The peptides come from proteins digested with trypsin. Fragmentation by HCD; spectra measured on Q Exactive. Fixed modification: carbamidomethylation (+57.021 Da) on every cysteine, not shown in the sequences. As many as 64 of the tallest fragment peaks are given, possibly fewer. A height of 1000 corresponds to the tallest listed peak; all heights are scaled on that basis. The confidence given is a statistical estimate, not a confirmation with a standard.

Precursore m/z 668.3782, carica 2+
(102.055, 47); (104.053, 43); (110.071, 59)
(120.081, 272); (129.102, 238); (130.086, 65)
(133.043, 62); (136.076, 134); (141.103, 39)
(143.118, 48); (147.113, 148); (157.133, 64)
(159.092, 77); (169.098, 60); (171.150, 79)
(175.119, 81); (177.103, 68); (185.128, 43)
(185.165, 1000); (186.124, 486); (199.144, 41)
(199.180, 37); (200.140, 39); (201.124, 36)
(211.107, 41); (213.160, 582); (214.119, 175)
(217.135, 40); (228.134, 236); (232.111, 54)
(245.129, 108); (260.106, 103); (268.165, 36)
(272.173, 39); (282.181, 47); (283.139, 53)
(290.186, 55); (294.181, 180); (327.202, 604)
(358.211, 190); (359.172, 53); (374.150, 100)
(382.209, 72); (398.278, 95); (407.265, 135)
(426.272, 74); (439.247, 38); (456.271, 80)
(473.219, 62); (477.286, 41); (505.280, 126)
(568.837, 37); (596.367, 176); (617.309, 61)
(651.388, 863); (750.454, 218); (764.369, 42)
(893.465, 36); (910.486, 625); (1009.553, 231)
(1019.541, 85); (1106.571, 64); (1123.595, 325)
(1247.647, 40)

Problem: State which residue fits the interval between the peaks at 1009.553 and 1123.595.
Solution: With a residue mass of 114.043, asparagine (N) matches the gap of 114.042.

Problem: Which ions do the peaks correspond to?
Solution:
y1 +K: 147.11
y2 +F: 294.18
y3 +L: 407.27
y5 +PF: 651.39
y6 +V: 750.45
y7 +C: 910.49
y8 +V: 1009.55
y8++: 505.28
y9 +N: 1123.60
b2 +VL: 213.16
b3 +N: 327.20
b4 +V: 426.27
y1-H2O: 129.10
y1-NH3: 130.09
y7-NH3: 893.47
y9-NH3: 1106.57
a2: 185.17
a4: 398.28
internal NV-CO: 186.12
internal LN-CO: 200.14
internal NV: 214.12
internal PF-CO: 217.14
internal LN: 228.13
internal VC-CO: 232.11
internal PF: 245.13
internal VC: 260.11
internal PFL: 358.21
internal VCV: 359.17
internal NVC: 374.15
internal NVCV: 473.22
Imm-F: 120.08
Imm-C(cam): 133.04

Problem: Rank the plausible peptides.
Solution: VLNVCVPFLFK [secure, 99%]

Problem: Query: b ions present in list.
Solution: b2, b3 and b4.

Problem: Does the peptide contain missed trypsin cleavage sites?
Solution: The peptide contains none.

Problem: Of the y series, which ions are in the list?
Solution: y1, y2, y3, y5, y6, y7, y8 and y9.